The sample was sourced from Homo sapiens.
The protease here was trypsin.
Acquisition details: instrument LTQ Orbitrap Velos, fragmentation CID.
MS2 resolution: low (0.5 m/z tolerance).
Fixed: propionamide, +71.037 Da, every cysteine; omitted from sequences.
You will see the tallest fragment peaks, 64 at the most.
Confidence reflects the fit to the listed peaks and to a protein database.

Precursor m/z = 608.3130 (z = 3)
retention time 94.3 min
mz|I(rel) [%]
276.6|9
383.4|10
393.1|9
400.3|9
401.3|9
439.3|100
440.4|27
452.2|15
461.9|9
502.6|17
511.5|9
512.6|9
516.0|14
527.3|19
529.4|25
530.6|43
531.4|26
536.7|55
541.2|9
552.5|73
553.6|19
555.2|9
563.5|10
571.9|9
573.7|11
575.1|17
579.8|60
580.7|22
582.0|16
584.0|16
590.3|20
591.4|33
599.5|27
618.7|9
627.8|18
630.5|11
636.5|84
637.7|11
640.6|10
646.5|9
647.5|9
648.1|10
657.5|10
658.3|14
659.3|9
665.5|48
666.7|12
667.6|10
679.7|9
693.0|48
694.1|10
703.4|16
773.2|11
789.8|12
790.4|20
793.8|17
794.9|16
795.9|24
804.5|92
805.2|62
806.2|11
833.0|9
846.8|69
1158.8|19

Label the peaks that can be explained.
439.3 is y4+, 552.5 is y5+ +L, 665.5 is y6+ +L, 793.8 is y7+ +Q, 648.1 is y11++, 400.3 is b4+, 529.4 is b5+ +E, 658.3 is b6+ +E, 452.2 is b8++ +ED, 516.0 is b9++ +Q, 1158.8 is b10+ +Q, 579.8 is b10++, 636.5 is b11++ +L, 693.0 is b12++ +L, 846.8 is b15++ +GHL, 383.4 is b4-NH3+, 440.4 is y4+ isotope, 553.6 is y5+ isotope, 666.7 is y6+ isotope

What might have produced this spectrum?
ISQAEEEDQQLLGHLL
Confidence in the match: 0.99
Alternatives: none